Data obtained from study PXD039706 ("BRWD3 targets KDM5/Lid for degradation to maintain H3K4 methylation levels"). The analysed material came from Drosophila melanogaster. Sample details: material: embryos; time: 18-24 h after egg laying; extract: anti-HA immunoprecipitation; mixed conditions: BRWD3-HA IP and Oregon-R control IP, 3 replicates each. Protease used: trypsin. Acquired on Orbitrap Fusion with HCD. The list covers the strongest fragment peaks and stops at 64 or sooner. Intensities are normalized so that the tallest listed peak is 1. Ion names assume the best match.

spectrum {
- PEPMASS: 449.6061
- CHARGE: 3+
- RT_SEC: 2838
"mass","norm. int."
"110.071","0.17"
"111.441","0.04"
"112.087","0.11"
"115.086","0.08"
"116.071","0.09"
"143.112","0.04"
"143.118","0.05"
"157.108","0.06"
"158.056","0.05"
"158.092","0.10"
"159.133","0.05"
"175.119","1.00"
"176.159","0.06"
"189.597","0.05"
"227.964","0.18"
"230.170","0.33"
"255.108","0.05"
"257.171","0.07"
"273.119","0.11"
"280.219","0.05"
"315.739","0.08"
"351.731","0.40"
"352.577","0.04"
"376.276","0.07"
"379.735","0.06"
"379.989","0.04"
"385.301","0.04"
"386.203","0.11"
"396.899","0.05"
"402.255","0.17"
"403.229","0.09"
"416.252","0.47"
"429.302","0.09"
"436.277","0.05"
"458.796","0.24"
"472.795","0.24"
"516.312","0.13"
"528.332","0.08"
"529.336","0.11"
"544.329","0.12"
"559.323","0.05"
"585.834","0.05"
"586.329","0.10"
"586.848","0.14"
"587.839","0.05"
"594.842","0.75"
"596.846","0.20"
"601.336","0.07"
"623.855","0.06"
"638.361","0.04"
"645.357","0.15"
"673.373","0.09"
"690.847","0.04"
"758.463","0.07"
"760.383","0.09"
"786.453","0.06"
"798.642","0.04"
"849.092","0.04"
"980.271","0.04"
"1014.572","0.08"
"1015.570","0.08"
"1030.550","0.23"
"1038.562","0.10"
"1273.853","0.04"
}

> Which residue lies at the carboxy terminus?
R, arginine.

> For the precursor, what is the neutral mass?
Result 1345.796 Da; calc: (m/z − 1.00728) × 3.

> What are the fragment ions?
175.119	y1
403.229	y3
516.312	y4
645.357	y5
760.383	y6
351.731	b2 2+
416.252	b3 2+
472.795	b4 2+
529.336	b5 2+
586.848	b6 2+
157.108	y1-H2O
158.092	y1-NH3
273.119	y2-NH3
386.203	y3-NH3
112.087	immonium R-NH3
230.170	whole tag

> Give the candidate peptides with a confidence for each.
(tmt)-K(tmt)DEILDR (95%)